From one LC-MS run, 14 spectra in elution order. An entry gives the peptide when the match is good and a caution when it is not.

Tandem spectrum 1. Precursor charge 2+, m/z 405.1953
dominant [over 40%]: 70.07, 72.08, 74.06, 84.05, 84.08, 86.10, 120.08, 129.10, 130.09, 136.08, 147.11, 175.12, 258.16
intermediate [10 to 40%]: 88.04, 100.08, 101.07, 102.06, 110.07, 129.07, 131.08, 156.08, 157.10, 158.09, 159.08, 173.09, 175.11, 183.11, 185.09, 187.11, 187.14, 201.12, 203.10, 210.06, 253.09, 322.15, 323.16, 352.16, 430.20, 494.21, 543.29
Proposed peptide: TTLGDM(+15.99)R (fair)
Precursor neutral mass: 808.376 Da
Assignments: imm. L/I at 86.10, a1 at 74.06, y1 at 175.12, y2-CH4SO at 258.16, y5-CH4SO at 543.29, b2 at 203.10, y2 at 322.15, b2-H2O at 185.09, a2 at 175.11, y4 at 494.21, y1-NH3 at 158.09, imm. D at 88.04

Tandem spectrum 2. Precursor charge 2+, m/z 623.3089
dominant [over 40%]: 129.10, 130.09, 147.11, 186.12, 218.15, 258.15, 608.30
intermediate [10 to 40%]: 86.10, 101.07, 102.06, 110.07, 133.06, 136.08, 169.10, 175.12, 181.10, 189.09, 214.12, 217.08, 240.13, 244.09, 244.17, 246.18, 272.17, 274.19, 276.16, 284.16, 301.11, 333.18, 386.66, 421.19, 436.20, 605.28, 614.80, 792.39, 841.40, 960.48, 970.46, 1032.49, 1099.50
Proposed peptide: NVEIRNDEEK (fair)
Precursor neutral mass: 1244.603 Da
Assignments: y1 at 147.11, y1-H2O at 129.10, y1-NH3 at 130.09, a2 at 186.12, y2-H2O at 258.15, imm. L/I at 86.10, y2 at 276.16, imm. E at 102.06, y8 at 1032.49, b8 at 970.46, parent-NH3^2 at 614.80, b7 at 841.40, b9 at 1099.50, b2 at 214.12

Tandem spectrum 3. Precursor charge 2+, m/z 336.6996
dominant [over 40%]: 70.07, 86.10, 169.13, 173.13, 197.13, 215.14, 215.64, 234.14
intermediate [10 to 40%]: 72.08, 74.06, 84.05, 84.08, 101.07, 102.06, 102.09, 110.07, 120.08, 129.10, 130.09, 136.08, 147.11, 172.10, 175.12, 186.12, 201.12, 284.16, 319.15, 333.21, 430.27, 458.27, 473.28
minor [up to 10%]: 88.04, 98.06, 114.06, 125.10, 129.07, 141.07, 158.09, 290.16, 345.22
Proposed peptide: unassigned
Precursor neutral mass: 671.385 Da

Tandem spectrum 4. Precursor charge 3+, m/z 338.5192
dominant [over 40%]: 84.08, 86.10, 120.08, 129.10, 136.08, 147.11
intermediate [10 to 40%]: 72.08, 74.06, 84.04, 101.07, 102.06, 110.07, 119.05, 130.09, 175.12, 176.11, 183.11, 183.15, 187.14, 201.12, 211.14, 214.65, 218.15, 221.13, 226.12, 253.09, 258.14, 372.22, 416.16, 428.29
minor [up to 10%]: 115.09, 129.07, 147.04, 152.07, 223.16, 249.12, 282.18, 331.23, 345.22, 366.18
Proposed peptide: no confident match
Precursor neutral mass: 1012.536 Da

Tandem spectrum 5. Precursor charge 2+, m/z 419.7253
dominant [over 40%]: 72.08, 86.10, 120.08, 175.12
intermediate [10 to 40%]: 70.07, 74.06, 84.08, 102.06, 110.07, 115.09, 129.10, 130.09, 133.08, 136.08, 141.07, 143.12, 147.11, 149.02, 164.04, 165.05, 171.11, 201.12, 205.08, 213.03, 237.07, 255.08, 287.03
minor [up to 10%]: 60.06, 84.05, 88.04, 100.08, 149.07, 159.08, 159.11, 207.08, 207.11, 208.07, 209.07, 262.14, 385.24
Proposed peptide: not identified
Precursor neutral mass: 837.436 Da

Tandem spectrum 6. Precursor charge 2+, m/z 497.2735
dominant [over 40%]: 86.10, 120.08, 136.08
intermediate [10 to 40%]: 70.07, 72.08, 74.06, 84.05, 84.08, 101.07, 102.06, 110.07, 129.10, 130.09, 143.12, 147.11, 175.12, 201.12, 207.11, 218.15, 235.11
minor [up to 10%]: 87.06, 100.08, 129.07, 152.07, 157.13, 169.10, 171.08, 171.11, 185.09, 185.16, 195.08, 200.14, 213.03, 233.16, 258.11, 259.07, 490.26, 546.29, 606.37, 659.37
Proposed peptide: QSTAFQLAK (fair)
Precursor neutral mass: 992.532 Da
Assignments: imm. L/I at 86.10, imm. F at 120.08, y1 at 147.11, y1-H2O at 129.10, imm. K-NH3 at 84.08, y1-NH3 at 130.09, a1 at 101.07, y2-NH3 at 201.12, imm. Q-NH3 at 84.05, y2 at 218.15, imm. T at 74.06, y2-H2O at 200.14, y5 at 606.37

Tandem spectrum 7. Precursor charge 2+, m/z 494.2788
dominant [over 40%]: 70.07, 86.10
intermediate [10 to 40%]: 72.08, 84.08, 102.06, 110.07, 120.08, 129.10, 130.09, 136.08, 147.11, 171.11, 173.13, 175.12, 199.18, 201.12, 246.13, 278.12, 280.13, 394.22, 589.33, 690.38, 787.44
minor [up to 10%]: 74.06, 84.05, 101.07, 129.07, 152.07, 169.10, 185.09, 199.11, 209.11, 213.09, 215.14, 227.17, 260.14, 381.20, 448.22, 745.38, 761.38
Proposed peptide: not identified
Precursor neutral mass: 986.543 Da

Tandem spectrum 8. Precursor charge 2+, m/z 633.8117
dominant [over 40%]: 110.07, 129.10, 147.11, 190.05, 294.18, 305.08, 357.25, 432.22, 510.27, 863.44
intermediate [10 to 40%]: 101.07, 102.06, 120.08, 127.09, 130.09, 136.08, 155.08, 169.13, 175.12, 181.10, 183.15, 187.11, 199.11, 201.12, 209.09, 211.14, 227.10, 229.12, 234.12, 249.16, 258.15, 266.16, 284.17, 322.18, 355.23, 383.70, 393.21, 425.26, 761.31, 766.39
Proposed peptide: none found
Precursor neutral mass: 1265.609 Da

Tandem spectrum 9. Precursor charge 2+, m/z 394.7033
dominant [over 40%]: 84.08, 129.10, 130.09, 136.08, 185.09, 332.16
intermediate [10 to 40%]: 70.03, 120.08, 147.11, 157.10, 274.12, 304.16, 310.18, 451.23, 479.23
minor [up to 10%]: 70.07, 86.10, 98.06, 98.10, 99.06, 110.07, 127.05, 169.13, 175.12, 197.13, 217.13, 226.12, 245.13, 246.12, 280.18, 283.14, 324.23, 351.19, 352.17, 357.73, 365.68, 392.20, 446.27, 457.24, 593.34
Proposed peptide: no peptide assigned
Precursor neutral mass: 787.392 Da

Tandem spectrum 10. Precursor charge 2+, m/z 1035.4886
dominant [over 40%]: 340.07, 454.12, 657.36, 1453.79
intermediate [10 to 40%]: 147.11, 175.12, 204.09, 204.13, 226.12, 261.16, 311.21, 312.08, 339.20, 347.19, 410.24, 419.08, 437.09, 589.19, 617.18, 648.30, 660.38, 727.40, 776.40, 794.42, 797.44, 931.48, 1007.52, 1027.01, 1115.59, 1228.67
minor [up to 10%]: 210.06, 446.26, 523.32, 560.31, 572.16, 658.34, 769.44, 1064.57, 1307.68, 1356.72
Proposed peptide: unknown
Precursor neutral mass: 2068.963 Da

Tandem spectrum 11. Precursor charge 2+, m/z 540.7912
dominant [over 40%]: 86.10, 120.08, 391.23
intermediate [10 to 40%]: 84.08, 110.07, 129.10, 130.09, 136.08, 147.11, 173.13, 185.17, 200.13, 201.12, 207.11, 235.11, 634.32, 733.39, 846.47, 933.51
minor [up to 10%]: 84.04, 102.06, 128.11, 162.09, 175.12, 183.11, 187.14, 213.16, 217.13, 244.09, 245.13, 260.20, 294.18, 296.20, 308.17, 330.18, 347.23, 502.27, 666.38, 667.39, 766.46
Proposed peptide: FSIVNEPFK (firm)
Backbone bonds with an ion: 7 of 8
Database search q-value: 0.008
Species: Caenorhabditis elegans
Precursor neutral mass: 1079.568 Da
Stretches of unproven order: N5-E6
Assignments: imm. F at 120.08, imm. L/I at 86.10, y3 at 391.23, a2 at 207.11, SI-CO internal at 173.13, y1 at 147.11, SI internal at 201.12, y6 at 733.39, y1-H2O at 129.10, b2 at 235.11, IV-CO internal at 185.17, y5 at 634.32, y8 at 933.51, imm. K-NH3 at 84.08, y1-NH3 at 130.09, y7 at 846.47, PF internal at 245.13, SI-H2O internal at 183.11, y4-H2O at 502.27, y2 at 294.18, b3-H2O at 330.18, PF-CO internal at 217.13, NE internal at 244.09, imm. E-H2O at 84.04, IV internal at 213.16, imm. E at 102.06

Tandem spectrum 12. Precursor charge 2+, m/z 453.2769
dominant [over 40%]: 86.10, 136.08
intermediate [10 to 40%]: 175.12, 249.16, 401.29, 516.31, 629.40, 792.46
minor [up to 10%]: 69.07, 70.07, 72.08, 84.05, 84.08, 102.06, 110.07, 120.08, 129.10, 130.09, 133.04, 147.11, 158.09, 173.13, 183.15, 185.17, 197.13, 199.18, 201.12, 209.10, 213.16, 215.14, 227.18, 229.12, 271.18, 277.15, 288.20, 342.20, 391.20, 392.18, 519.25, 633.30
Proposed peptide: IYLDLIR (good)
Backbone bonds with an ion: 6 of 6
Precursor neutral mass: 904.539 Da
Stretches of unproven order: none
Assignments: imm. L/I at 86.10, imm. Y at 136.08, a2 at 249.16, y5 at 629.40, y3 at 401.29, y1 at 175.12, y6 at 792.46, y4 at 516.31, b2 at 277.15, LDL internal at 342.20, y2-NH3 at 271.18, LD internal at 229.12, y1-NH3 at 158.09, YLD internal at 392.18, LD-CO internal at 201.12, LI-CO internal at 199.18, y2 at 288.20, LI internal at 227.18

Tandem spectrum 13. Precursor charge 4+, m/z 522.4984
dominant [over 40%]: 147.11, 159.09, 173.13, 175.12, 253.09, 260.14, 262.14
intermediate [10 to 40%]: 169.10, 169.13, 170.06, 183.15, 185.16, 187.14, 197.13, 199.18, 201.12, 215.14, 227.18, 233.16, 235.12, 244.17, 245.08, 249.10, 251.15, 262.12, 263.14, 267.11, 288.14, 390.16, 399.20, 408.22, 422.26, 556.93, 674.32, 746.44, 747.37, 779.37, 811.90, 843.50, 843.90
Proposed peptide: (+42.01)-ATWEHELREM(+15.99)FSLHDK (tentative)
Precursor neutral mass: 2085.964 Da
Assignments: imm. W at 159.09, y1 at 147.11, y2 at 262.14, y3 at 399.20, y13-CH4SO^2 at 811.90, y12-CH4SO^2 at 747.37, y12^2 at 779.37, y13^2 at 843.90

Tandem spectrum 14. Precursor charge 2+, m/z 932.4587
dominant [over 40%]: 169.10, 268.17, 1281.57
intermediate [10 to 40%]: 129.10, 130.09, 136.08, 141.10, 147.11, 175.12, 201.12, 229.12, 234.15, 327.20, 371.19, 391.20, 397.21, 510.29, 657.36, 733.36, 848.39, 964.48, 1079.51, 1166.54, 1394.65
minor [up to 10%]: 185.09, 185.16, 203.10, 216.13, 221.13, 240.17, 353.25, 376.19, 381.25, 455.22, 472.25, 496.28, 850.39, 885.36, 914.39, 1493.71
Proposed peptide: unknown
Precursor neutral mass: 1862.903 Da

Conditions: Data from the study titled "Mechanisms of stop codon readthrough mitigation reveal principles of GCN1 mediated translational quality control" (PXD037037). Organisms in this study: Caenorhabditis elegans and Homo sapiens. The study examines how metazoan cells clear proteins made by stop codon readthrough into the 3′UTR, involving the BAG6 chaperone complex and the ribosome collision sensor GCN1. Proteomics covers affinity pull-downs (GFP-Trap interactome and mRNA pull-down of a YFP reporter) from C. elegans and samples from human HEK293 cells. The proteins underwent trypsin digestion. Instrument = Q Exactive HF; fragmentation = HCD.